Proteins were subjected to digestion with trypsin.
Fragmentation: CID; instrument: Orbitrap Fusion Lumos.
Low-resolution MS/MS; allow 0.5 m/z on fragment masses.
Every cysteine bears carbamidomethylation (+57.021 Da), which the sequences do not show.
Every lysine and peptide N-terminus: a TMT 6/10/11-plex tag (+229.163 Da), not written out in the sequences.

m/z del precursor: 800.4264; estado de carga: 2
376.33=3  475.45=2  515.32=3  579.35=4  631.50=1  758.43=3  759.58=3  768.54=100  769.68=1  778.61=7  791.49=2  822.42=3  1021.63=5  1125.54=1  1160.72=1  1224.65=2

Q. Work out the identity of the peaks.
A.
ion	m/z
y1 +K	376.33
y2 +V	475.45
y4 +GV	631.50
y5 +F	778.61
y7 +QD	1021.63
b3 +SM(+15.99)D	579.35
b5 +QD	822.42
b8 +FGV	1125.54
b9 +V	1224.65
parent-H2O(2+)	791.49

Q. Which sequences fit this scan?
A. SM(+15.99)DQDFGVVK
ID confidence: 99%
Other candidates: -

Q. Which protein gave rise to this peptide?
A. Putative segment polarity protein dishevelled homolog DVL1P1 (DVL1P1, P54792), residues 51 to 60; it is shared, with other genes numbering 2.

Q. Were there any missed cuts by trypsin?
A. Zero missed sites.